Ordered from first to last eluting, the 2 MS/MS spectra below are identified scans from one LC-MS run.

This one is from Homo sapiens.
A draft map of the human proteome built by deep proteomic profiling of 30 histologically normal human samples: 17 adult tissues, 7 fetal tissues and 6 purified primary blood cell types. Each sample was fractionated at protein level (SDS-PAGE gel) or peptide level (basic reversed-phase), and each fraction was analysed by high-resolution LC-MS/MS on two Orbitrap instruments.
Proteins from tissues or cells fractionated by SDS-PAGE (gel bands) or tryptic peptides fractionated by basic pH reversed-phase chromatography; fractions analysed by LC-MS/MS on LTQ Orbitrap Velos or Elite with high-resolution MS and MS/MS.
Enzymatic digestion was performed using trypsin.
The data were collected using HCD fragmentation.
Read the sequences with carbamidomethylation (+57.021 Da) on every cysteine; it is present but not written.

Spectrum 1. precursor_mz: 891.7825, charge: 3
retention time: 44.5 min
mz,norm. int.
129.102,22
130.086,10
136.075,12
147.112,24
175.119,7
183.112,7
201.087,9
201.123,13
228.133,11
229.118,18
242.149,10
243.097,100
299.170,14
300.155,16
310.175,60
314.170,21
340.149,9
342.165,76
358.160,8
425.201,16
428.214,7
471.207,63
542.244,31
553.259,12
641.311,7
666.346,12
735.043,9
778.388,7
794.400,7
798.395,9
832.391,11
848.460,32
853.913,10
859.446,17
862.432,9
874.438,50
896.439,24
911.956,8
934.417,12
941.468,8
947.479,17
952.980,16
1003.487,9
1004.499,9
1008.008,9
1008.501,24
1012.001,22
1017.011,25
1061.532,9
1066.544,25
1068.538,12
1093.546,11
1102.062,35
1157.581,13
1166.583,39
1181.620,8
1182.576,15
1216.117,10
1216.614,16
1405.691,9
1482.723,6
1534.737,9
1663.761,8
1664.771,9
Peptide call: [+42.0106]-AEVEAVQLKEEGNRHFQLQDYK
Match probability: 99%
Annotation: 129.102 [y1-H2O]; 130.086 [y1-NH3]; 136.075 [immonium Y]; 147.112 [y1]; 201.087 [internal EA]; 201.123 [internal EV-CO]; 228.133 [internal VQ]; 229.118 [internal EV]; 242.149 [internal QL]; 243.097 [b2]; 299.170 [internal AVQ]; 300.155 [internal VEA]; 310.175 [y2]; 314.170 [a3]; 340.149 [internal EVE-H2O]; 342.165 [b3]; 358.160 [internal EVE]; 425.201 [y3]; 428.214 [internal EAVQ]; 471.207 [b4]; 542.244 [b5]; 553.259 [y4]; 641.311 [b6]; 666.346 [y5]; 794.400 [y6]; 798.395 [b14++]; 832.391 [y13++]; 896.439 [y14++]; 941.468 [y7]; 952.980 [y15++]; 1004.499 [b17++]; 1008.008 [y16-H2O++]; 1008.501 [y16-NH3++]; 1017.011 [y16++]; 1066.544 [y17++]; 1093.546 [y18-NH3++]; 1102.062 [y18++]; 1157.581 [y19-H2O++]; 1166.583 [y19++]; 1182.576 [b20++]; 1216.117 [y20++]; 1216.614 [y9-H2O]; 1405.691 [y11]; 1534.737 [y12]

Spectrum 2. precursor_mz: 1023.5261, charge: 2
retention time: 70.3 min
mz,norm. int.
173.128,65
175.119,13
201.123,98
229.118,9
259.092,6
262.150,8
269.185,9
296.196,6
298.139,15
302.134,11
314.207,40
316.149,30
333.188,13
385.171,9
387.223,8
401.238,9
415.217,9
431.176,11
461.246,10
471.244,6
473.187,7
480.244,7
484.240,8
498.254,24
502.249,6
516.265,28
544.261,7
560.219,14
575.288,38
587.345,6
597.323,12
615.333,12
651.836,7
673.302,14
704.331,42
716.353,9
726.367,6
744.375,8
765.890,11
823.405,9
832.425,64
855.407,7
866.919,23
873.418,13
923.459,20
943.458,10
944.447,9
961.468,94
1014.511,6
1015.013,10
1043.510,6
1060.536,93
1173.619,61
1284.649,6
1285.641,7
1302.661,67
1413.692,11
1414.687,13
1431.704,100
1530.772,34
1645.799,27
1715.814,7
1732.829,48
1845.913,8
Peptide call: SLLSDVEELVEKENQASR
Match probability: 99%
Annotation: 173.128 [a2]; 175.119 [y1]; 201.123 [b2]; 229.118 [internal VE]; 259.092 [internal EE]; 262.150 [y2]; 296.196 [b3-H2O]; 298.139 [internal LSD-H2O]; 302.134 [internal SDV]; 314.207 [b3]; 316.149 [internal LSD]; 333.188 [y3]; 401.238 [b4]; 415.217 [internal LSDV]; 431.176 [internal SDVE]; 461.246 [y4]; 471.244 [internal VEEL]; 473.187 [internal DVEE]; 498.254 [b5-H2O]; 516.265 [b5]; 575.288 [y5]; 597.323 [b6-H2O]; 615.333 [b6]; 651.836 [y11++]; 704.331 [y6]; 716.353 [y12++]; 726.367 [b7-H2O]; 744.375 [b7]; 765.890 [y13++]; 823.405 [y14++]; 832.425 [y7]; 855.407 [b8-H2O]; 866.919 [y15++]; 873.418 [b8]; 923.459 [y16++]; 943.458 [y8-H2O]; 944.447 [y8-NH3]; 961.468 [y8]; 1014.511 [precursor-H2O++]; 1015.013 [precursor-NH3++]; 1043.510 [y9-NH3]; 1060.536 [y9]; 1173.619 [y10]; 1284.649 [y11-H2O]; 1285.641 [y11-NH3]; 1302.661 [y11]; 1413.692 [y12-H2O]; 1414.687 [y12-NH3]; 1431.704 [y12]; 1530.772 [y13]; 1645.799 [y14]; 1715.814 [y15-NH3]; 1732.829 [y15]; 1845.913 [y16]